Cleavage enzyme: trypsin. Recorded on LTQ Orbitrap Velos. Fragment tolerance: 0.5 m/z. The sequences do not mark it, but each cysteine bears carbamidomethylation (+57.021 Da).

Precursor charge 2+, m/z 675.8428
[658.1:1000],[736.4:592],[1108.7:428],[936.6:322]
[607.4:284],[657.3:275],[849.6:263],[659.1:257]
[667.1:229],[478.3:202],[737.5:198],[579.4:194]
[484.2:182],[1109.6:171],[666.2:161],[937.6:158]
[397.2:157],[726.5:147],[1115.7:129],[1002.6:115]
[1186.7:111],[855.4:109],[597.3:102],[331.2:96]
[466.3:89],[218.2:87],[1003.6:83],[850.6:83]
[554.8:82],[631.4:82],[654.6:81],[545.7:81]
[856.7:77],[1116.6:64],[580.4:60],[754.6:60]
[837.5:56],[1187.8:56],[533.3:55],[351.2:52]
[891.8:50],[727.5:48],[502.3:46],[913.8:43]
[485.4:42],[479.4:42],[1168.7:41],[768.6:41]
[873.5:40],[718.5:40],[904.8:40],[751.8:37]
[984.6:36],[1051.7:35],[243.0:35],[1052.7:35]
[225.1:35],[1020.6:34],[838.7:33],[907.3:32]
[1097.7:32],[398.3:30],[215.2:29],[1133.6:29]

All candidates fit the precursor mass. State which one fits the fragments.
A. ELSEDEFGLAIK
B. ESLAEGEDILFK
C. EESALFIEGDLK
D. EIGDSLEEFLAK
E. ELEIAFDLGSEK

Chosen: D (EIGDSLEEFLAK). Count the b and y ions that match: 7 for A, 0 for B, 0 for C, 15 for D and 6 for E.

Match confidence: confident
Fragment matches:
215.2 a2
218.2 y2
225.1 b2-H2O
331.2 y3
397.2 b4-H2O
478.3 y4
479.4 y4+i
484.2 b5-H2O
485.4 b5-H2O+i
502.3 b5
554.8 y10²⁺
597.3 b6-H2O
607.4 y5
667.1 precursor-H2O²⁺
718.5 y6-H2O
726.5 b7-H2O
727.5 b7-H2O+i
736.4 y6
737.5 y6+i
849.6 y7
850.6 y7+i
855.4 b8-H2O
873.5 b8
936.6 y8
937.6 y8+i
1002.6 b9-H2O
1003.6 b9-H2O+i
1020.6 b9
1051.7 y9
1108.7 y10
1109.6 y10+i
1115.7 b10-H2O
1116.6 b10-H2O+i
1133.6 b10
1186.7 b11-H2O
1187.8 b11-H2O+i